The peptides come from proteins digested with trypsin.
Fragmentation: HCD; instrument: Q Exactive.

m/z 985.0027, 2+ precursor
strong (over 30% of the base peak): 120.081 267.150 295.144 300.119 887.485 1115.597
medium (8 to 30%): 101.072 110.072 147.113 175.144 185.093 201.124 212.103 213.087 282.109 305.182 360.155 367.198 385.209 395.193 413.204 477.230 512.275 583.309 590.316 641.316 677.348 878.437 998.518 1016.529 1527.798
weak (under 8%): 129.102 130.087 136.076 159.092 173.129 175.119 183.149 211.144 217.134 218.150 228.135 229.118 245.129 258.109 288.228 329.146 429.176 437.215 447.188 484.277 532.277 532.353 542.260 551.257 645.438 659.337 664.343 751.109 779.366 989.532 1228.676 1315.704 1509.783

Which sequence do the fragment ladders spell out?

The precursor appears at m/z 985.0027 with charge 2+; its neutral mass is 1967.991 Da.

y series (read from the C-terminus; start 19.018, water plus a proton):
y1 147.113: +128.095 = K
y2 218.150: +71.037 = A
y3 305.182: +87.032 = S
y5 477.230: +172.048 = maybe D + G; order not shown
y6 590.316: +113.086 = L/I
y7 677.348: +87.032 = S
y9 887.485: +210.137 = maybe L/I + P; order not shown
y10 1016.529: +129.044 = E
y11 1115.597: +99.068 = V
y12 1228.676: +113.079 = L/I
y13 1315.704: +87.028 = S
y15 1527.798: +212.094 = maybe D + P; order not shown
Step from the last y ion to MH+: 441.20 = a stretch that the mass alone does not identify

From these steps alone: [gap 441.20][gap 212.094]SLVE[gap 210.137]SL[gap 172.048]SAK. Leu and Ile weigh the same, so both are written L.

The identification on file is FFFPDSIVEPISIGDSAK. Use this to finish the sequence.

441.20 Da is FFF, whose residues add up to 441.205.
212.094 Da is PD, whose residues add up to 212.080.
210.137 Da is PI, whose residues add up to 210.137.
172.048 Da is GD, whose residues add up to 172.048.
Calculated mass 1967.988 Da; observed 1967.991 Da.

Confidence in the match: high, 99%
Fragment matches:
y1	147.113
y2	218.150
y3	305.182
y5	477.230
y6	590.316
y7	677.348
y9	887.485
y10	1016.529
y11	1115.597
y12	1228.676
y13	1315.704
y15	1527.798
b2	295.144
y1-H2O	129.102
y1-NH3	130.087
y2-NH3	201.124
y7-H2O	659.337
y10-H2O	998.518
y15-H2O	1509.783
a2	267.150
internal-PI-CO	183.149
internal-PD-CO	185.093
internal-PI	211.144
internal-PD	213.087
internal-FP-CO	217.134
internal-VE	229.118
internal-FP	245.129
internal-PDS-H2O	282.109
internal-PDS	300.119
internal-FPD	360.155
internal-PDSI	413.204
internal-FPDS	447.188
internal-PDSIV	512.275
internal-PISIGD	583.309
internal-PDSIVE	641.316
Imm-F	120.081